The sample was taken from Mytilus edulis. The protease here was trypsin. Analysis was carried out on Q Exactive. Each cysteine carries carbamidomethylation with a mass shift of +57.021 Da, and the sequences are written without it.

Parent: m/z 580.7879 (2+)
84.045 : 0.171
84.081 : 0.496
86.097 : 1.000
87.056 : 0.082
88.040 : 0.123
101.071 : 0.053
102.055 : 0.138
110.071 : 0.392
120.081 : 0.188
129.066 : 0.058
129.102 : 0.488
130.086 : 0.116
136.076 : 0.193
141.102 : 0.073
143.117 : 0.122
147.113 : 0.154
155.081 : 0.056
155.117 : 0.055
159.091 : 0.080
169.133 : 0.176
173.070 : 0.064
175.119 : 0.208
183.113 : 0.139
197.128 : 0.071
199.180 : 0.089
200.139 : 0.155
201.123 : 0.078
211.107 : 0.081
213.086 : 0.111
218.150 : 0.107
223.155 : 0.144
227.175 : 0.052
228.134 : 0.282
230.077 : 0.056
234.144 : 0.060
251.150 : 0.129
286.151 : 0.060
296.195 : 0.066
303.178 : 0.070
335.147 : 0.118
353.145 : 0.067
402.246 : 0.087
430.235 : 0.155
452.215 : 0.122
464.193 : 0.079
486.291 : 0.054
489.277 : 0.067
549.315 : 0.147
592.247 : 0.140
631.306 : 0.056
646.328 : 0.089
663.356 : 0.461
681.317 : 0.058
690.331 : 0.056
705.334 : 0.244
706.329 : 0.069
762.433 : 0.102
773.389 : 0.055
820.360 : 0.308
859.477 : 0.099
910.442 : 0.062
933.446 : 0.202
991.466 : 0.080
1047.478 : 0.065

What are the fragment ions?
y1 +R 175.12, y2 +C 335.15, y3 +E 464.19, y4 +Q 592.25, y5 +L 705.33, y6 +D 820.36, y7 +I 933.45, y8 +N 1047.48, b2 +LN 228.13, b2-17 211.11, a2 200.14, immonium E-18 84.05, immonium L/I 86.10, immonium N 87.06, immonium D 88.04, immonium Q 101.07, immonium E 102.06

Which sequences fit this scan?
1. LNIDLQECR, probability 0.99

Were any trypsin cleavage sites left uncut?
No.

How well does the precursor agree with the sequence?
Error -3.7 ppm vs. calculated m/z 580.7901.

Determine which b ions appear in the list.
b2.

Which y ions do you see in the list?
y1, y2, y3, y4, y5, y6, y7 and y8.